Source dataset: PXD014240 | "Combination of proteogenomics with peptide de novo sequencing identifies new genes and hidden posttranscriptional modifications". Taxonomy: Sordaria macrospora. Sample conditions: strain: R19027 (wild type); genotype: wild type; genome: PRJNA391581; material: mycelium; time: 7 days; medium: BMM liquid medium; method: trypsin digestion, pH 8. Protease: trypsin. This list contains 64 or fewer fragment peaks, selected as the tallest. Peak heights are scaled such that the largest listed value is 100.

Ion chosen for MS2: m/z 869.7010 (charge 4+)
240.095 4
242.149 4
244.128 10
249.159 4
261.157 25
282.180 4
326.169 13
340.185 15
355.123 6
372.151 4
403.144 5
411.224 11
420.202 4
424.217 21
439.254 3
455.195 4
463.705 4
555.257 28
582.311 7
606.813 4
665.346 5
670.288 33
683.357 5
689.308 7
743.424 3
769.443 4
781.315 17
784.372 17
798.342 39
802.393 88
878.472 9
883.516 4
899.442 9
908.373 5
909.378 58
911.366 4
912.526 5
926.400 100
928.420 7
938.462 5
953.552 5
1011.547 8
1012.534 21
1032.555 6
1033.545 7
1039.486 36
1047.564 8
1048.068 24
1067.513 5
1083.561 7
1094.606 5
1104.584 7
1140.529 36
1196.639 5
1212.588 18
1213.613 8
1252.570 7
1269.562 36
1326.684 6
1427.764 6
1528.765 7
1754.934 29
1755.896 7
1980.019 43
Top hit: DTGEKGTIPIAELTTKVPELLETIQQDMYNK [confident, 99%]
Elemental formula: C152H251N37O53S
Calculated mass: 3474.7804 Da
Precursor mass error: -1.6 ppm
Share of listed intensity explained: 76%
From protein: Proline--tRNA ligase (SMACR_01158, A0A8S8ZFQ8)
Taxon: Sordaria macrospora
Precursor neutral mass: 3474.775 Da
Order taken from the database: D1-E4, K5-T7, L13-V17, P18-L20, N30-K31
Fragment annotation: y7 (926.400), b8 (802.393), y7-NH3 (909.378), y6 (798.342), y10 (1269.562), y8 (1039.486), y9 (1140.529), y5 (670.288), b17 (1754.934), y4 (555.257), y2 (261.157), y3 (424.217), b10 (1012.534), b12 (1212.588), y6-NH3 (781.315), b8-H2O (784.372), internal PEL (340.185), internal VPE (326.169), internal PIAE (411.224), y2-NH3 (244.128), b9 (899.442), b20 2+ (1047.564), internal PELLE (582.311), b7 (689.308), b11 (1083.561), b4 (403.144), internal PELLET (683.357), internal QQD (372.151), y7 2+ (463.705), internal PIA (282.180), internal IQ (242.149), y7-NH3 2+ (455.195), b12 2+ (606.813), internal VPEL (439.254)